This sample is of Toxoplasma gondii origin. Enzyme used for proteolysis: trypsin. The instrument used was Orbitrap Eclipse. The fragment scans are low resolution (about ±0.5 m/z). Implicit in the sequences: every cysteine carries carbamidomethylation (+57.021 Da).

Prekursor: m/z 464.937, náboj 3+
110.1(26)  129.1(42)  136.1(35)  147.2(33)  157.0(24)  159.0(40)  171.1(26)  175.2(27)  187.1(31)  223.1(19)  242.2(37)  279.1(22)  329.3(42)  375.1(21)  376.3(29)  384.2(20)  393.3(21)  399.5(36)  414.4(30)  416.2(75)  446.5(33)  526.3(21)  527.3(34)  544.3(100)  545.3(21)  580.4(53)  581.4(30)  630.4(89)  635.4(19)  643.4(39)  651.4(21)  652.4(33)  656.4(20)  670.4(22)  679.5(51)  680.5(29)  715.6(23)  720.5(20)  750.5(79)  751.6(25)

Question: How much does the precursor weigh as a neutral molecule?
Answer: 1391.789 Da, where the mass equals 3 times (m/z − 1.00728).

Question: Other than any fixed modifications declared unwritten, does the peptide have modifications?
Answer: No modification to report.

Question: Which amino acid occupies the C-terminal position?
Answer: Arginine, i.e. R.

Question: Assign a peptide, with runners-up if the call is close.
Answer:
* KPASPVVAVQSPGR, 99%

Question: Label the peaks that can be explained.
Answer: 175.2 (y1), 329.3 (y3), 384.2 (b4), 416.2 (y4), 526.3 (y5-18), 544.3 (y5), 545.3 (y5+i), 580.4 (b6), 643.4 (y6), 679.5 (b7), 680.5 (b7+i), 750.5 (b8), 751.6 (b8+i)

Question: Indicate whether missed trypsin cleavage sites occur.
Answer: Missed cleavages: none.

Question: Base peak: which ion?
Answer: m/z 544.3 = y5; the last 5 residues (QSPGR), charge 1+.